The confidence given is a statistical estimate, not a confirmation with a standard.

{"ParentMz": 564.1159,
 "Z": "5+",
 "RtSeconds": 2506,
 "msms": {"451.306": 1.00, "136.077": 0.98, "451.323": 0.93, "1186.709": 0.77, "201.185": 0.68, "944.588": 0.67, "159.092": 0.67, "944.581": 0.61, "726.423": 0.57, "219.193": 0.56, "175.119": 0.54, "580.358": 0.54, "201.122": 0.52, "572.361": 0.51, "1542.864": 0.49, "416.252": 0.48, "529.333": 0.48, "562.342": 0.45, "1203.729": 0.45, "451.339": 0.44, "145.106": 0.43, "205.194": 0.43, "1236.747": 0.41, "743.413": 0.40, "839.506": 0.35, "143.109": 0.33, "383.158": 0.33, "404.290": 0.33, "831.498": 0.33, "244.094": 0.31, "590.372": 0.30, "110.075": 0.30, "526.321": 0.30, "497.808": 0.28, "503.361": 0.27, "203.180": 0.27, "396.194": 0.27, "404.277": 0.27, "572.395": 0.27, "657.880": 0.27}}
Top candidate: (itraq8)-RIQEIIEQLDITTSEYEK(itraq8) (confidence 0.99)
Mods: an iTRAQ 8-plex tag on the N-terminus and an iTRAQ 8-plex tag on K18; Theoretical neutral mass: 2815.5429 Da; Precursor mass error: +0.1 ppm; Intensity explained: 36%; Cleavages seen: 9 of 17; Neutral mass: 2815.543 Da; Residues whose order the peaks leave open: R1-E4, L9-D10, I11-E15
Peak assignments:
* 451.323 = y1
* 580.358 = y2
* 743.413 = y3
* 831.498 = b4
* 416.252 = b4^2
* 944.581 = b5
* 529.333 = b6^2
* 1186.709 = b7
* 657.880 = b8^2
* 1542.864 = b10
* 562.342 = y2-H2O
* 136.077 = Imm-Y

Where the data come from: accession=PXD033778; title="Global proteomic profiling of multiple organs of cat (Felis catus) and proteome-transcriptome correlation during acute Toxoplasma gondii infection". Derived from Felis catus. Recorded for this sample: time: 7 days post-infection. Digestion of the proteins employed trypsin. For these measurements the instrument was TripleTOF 5600.